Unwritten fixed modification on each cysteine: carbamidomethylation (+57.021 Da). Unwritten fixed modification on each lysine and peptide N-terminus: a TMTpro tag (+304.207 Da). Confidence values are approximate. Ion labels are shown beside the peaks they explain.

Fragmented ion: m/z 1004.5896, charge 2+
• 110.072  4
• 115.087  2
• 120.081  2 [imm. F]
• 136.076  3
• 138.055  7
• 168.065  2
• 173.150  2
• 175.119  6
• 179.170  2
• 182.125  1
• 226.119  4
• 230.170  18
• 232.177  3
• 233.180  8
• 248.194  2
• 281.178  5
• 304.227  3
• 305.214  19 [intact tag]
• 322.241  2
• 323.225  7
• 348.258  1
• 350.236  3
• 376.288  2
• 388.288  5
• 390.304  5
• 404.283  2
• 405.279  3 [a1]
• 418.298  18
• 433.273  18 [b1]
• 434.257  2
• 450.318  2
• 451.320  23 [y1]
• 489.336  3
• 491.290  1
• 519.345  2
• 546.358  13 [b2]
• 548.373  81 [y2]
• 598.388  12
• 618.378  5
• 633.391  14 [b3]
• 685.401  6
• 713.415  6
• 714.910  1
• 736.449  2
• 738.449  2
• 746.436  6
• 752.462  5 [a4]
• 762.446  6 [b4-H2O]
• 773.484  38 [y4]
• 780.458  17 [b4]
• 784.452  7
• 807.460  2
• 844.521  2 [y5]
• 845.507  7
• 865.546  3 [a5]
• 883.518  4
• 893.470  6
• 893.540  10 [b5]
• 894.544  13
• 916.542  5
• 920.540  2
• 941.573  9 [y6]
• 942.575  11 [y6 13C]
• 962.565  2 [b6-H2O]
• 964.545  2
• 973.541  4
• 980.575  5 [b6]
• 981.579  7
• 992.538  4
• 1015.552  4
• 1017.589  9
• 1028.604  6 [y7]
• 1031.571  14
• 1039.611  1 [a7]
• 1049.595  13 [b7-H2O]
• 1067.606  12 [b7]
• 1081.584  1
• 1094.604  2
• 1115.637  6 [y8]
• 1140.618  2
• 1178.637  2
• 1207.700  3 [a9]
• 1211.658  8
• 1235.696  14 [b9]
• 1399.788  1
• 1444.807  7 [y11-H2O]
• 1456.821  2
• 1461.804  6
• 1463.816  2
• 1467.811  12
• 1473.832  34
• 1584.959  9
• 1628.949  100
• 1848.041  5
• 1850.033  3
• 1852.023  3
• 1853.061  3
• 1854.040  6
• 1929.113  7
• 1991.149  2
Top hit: QLSFISSPAPQPK
P(correct): 0.99
Close rivals: none found
Modified residues: only the fixed ones; Molecular formula: C80[13C]14H152N18[15N]4O25; Monoisotopic mass: 2007.1650 Da; Mass error: -0.2 ppm; Intensity explained: 42%; Bond coverage: 11 of 12; Protein match: U4/U6 small nuclear ribonucleoprotein Prp3 (PRPF3, A0A9F2RDL3); Location: 159-171; Residues whose order the peaks leave open: P10-Q11

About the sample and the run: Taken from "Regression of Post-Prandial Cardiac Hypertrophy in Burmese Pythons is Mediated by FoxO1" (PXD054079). Species sampled: Python bivittatus. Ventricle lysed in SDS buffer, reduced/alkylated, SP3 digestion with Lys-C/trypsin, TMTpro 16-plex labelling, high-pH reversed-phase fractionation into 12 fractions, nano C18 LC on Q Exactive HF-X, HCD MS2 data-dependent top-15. Recorded for this sample: material: heart ventricle tissue; mixed: pooled feeding timepoints (TMT multiplex). Peptides were generated by digestion with trypsin. Instrument = Q Exactive HF-X. These are deconvoluted peaks, so an ion of higher charge, the precursor included, can appear at its 1+ m/z.